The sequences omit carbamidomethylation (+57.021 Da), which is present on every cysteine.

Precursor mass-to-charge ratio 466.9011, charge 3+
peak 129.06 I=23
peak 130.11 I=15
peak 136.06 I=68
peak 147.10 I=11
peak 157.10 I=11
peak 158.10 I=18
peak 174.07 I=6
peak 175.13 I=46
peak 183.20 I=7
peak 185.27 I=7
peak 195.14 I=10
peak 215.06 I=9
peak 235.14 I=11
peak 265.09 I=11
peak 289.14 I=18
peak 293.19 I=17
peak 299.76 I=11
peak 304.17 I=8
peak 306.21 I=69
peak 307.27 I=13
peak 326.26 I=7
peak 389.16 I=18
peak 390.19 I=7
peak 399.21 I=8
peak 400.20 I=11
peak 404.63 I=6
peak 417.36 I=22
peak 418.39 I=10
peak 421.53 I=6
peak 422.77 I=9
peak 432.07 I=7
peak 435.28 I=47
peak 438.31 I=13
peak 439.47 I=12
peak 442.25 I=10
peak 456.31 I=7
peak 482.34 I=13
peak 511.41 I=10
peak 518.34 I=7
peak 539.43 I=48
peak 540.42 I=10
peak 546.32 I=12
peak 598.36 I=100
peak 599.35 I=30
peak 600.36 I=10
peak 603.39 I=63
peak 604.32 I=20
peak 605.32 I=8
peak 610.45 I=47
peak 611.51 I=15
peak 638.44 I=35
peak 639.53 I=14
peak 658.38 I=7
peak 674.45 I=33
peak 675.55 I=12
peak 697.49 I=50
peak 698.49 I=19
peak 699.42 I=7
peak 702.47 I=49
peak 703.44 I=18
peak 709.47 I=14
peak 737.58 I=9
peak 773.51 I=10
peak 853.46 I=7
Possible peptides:
#1 RM[Oxidation]IEGVVYEMR (99%)
PTMs: oxidation on M2
Elemental formula: C59H99N17O18S2
Explained intensity: 52%
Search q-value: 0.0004
From protein: Myosin-binding protein C, cardiac-type (MYBPC3, Q14896)
Position in protein: 835-845
Residues the ladder does not order: R1-M2
Explained peaks:
598.36  y4
306.21  y2
136.06  imm. Y
603.39  b5
697.49  y5
702.47  b6
435.28  y3
175.13  y1
599.35  y4 M+1
417.36  b3
604.32  b5 M+1
698.49  y5 M+1
703.44  b6 M+1
293.19  b5-H2O²⁺
546.32  b4
299.76  y4²⁺
304.17  b2
853.46  y7
518.34  a4

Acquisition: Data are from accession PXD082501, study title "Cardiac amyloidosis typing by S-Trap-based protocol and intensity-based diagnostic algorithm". This sample is of Homo sapiens origin. Cleavage enzyme: trypsin. The spectra come from Orbitrap Fusion, and fragmentation was by HCD. Fragment masses are of low resolution, good to about 0.5 m/z.